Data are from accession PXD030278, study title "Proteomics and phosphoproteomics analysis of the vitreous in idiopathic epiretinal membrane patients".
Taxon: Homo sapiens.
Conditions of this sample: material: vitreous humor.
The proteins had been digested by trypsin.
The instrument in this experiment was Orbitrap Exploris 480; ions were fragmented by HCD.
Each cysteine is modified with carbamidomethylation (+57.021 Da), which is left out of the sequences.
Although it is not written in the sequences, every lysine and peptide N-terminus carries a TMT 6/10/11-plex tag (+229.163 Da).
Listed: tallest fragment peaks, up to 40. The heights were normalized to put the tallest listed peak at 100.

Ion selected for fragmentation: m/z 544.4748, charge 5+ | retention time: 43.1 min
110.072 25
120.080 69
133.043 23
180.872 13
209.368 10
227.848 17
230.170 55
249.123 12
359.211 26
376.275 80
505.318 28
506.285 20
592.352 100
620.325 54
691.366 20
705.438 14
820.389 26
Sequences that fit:
- EFNAETFTFHADICTLSEK [very strong]
Mods: only the fixed ones; Molecular formula: C116[13C]8H186N26[15N]2O38S; Theoretical neutral mass: 2717.3413 Da; Error: -1.3 ppm; Intensity explained: 93%; Bonds covered: 9 of 18; Precursor neutral mass: 2717.338 Da; Residues whose order the peaks leave open: T6-T15
Peaks accounted for:
110.072 25 imm H
120.080 69 imm F
133.043 23 imm C(cam)
180.872 13 ?
209.368 10 ?
227.848 17 ?
230.170 55 tag ion
249.123 12 int TF
359.211 26 b1+
376.275 80 y1+
505.318 28 y2+
506.285 20 b2+
592.352 100 y3+
620.325 54 b3+
691.366 20 b4+
705.438 14 y4+
820.389 26 b5+